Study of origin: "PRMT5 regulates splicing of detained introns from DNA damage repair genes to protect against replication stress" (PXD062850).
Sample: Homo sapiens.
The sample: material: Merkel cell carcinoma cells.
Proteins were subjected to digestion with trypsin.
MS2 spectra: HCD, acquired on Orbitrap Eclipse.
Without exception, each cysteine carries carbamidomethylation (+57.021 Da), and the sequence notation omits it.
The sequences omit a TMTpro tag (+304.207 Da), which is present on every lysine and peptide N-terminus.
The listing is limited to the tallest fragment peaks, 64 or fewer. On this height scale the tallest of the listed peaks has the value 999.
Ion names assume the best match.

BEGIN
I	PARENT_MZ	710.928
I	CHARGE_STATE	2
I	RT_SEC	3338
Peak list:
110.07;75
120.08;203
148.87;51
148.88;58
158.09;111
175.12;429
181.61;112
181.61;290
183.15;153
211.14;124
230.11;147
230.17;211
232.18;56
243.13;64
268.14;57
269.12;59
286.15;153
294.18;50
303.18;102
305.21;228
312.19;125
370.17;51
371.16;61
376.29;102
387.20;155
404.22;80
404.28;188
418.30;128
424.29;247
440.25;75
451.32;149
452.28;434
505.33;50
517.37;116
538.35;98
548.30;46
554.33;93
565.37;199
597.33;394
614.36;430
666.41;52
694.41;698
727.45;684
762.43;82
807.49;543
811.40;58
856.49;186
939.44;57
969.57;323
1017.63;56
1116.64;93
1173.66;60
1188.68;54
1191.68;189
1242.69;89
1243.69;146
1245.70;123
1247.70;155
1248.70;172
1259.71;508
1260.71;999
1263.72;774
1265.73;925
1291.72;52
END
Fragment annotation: 120.08 F immonium; 158.09 y1-NH3; 175.12 y1; 183.15 int LP-CO; 211.14 int LP; 230.11 int TQ; 243.13 int IE; 286.15 y2-NH3; 294.18 int PLT-H2O; 303.18 y2; 305.21 cleaved tag; 312.19 int PLT; 387.20 y3-NH3; 404.22 y3; 424.29 a1; 440.25 int PLTQ; 452.28 b1; 565.37 b2; 597.33 y5-NH3; 614.36 y5; 666.41 a3; 694.41 b3; 727.45 y6; 807.49 b4; 856.49 y7; 969.57 y8; 1017.63 b6
Possible identities:
#1 FIELPLTQR - 99%
Modified residues: only the fixed ones | Theoretical neutral mass: 1419.8410 Da | Intensity explained: 49% | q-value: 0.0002 | Measured neutral mass: 1419.841 Da | Order not shown by the fragments: P5-L6